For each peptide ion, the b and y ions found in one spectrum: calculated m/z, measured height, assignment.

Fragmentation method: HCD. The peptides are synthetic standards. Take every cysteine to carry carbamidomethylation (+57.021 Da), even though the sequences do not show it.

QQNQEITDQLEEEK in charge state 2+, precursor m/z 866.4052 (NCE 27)
147.113 92 y1
257.124 231 b2
276.155 154 y2
371.167 186 b3
405.198 186 y3
499.226 42 b4
534.241 242 y4
628.269 73 b5
647.325 168 y5
681.325 22 y11(2+)
738.347 51 y12(2+)
741.353 69 b6
775.383 175 y6
802.376 28 y13(2+)
842.400 23 b7
890.410 326 y7
957.427 31 b8
991.458 999 y8
1085.486 15 b9
1104.542 556 y9
1198.570 20 b10
1233.584 329 y10
1327.612 20 b11
1361.643 86 y11
1456.655 7 b12
1475.686 220 y12

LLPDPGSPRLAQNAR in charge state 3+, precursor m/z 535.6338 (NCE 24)
227.175 152 b2
463.270 5 y8(2+)
535.297 158 y10(2+)
536.308 190 b5
583.823 999 y11(2+)
641.337 75 y12(2+)
672.379 5 y6
689.863 973 y13(2+)
746.405 10 y14(2+)

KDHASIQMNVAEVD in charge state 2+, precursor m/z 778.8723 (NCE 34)
134.045 545 y1
233.113 864 y2
244.129 290 b2
381.188 148 b3
390.704 173 b7(2+)
452.225 262 b4
456.224 257 b8(2+)
513.245 999 b9(2+)
539.257 161 b5
562.779 572 b10(2+)
598.298 269 b11(2+)
652.341 308 b6
780.400 345 b7
911.440 345 b8
1025.483 458 b9
1124.552 197 b10
1195.589 184 b11

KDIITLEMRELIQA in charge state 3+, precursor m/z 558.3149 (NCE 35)
218.114 177 y2
244.129 215 b2
357.213 189 b3
470.297 199 b4
550.810 80 b9(2+)
571.345 145 b5
615.332 878 b10(2+)
671.874 999 b11(2+)
684.429 75 b6
728.416 219 b12(2+)
729.425 62 y6
792.445 57 b13(2+)
1100.613 57 b9
1229.656 53 b10
1342.740 90 b11

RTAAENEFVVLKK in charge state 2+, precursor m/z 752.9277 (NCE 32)
147.113 337 y1
275.208 448 y2
386.683 117 b7(2+)
388.292 306 y3
460.217 217 b8(2+)
487.360 148 y4
509.751 155 b9(2+)
529.273 109 b5
643.316 97 b6
772.358 393 b7
919.427 486 b8
1018.495 677 b9
1117.564 999 b10
1230.648 723 b11

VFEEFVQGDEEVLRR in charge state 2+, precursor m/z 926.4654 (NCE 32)
175.119 999 y1
247.144 636 b2
331.220 55 y2
376.187 457 b3
444.304 75 y3
505.229 588 b4
543.373 212 y4
551.286 145 y9(2+)
600.820 181 y10(2+)
652.298 385 b5
672.415 165 y5
674.354 717 y11(2+)
738.876 567 y12(2+)
751.366 187 b6
801.458 800 y6
803.397 252 y13(2+)
876.931 275 y14(2+)
879.425 104 b7
916.485 54 y7
936.446 41 b8
973.506 240 y8
1051.473 130 b9
1101.565 175 y9
1200.633 140 y10
1309.558 44 b11
1347.702 94 y11
1476.744 35 y12
1605.787 40 y13
1677.812 168 b14

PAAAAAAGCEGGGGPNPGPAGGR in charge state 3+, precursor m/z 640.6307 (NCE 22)
169.097 87 b2
175.119 84 y1
240.134 91 b3
289.162 149 y3
306.167 797 y7(2+)
311.171 157 b4
382.208 155 b5
411.714 523 y9(2+)
440.225 196 y10(2+)
453.246 263 b6
457.252 272 y5
468.736 113 y11(2+)
497.247 141 y12(2+)
514.273 140 y6
524.283 288 b7
525.757 159 y13(2+)
581.304 93 b8
590.279 111 y14(2+)
611.326 999 y7
698.805 135 y16(2+)
822.422 222 y9
870.377 77 b10
879.443 90 y10
984.420 72 b12
993.486 85 y12
1050.508 89 y13
1098.463 231 b14
1309.559 234 b16